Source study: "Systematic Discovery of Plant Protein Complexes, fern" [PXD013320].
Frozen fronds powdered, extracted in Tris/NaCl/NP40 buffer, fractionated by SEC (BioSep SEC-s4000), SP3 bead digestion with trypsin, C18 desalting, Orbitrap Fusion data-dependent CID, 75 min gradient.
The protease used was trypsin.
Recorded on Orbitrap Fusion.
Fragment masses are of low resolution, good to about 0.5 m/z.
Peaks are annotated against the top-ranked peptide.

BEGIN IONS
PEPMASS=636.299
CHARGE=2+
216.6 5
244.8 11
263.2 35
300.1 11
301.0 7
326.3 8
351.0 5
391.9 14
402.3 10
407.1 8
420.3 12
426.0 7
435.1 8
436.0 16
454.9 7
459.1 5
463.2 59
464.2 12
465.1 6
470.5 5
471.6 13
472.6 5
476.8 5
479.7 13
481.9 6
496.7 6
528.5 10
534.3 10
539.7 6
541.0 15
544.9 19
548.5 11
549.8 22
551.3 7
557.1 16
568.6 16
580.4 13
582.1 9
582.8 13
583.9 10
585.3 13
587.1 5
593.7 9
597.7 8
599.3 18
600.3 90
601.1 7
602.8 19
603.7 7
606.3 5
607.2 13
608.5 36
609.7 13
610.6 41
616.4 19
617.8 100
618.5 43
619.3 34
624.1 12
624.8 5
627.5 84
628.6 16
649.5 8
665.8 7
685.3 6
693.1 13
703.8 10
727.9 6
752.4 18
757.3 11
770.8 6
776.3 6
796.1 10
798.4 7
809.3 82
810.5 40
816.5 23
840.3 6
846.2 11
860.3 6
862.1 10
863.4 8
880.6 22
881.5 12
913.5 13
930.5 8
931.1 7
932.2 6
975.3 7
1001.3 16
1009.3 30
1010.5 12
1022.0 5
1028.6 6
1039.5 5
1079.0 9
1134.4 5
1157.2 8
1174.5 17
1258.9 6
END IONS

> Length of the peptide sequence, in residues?
Length: 12 residues.

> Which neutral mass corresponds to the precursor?
1270.583 Da, where the mass equals 2 times (m/z − 1.00728).

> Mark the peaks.
- y5, 568.6
- y8, 809.3
- y9, 880.6
- y10, 1009.3
- b2, 263.2
- b4, 463.2
- y5-NH3, 551.3
- y9-NH3, 863.4
- b6-H2O, 599.3
- parent-H2O++, 627.5
- b4 isotope, 464.2
- y9 isotope, 881.5
- y10 isotope, 1010.5

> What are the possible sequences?
VYEAPGSYGNSK
Confidence: 99%
Also possible: none in contention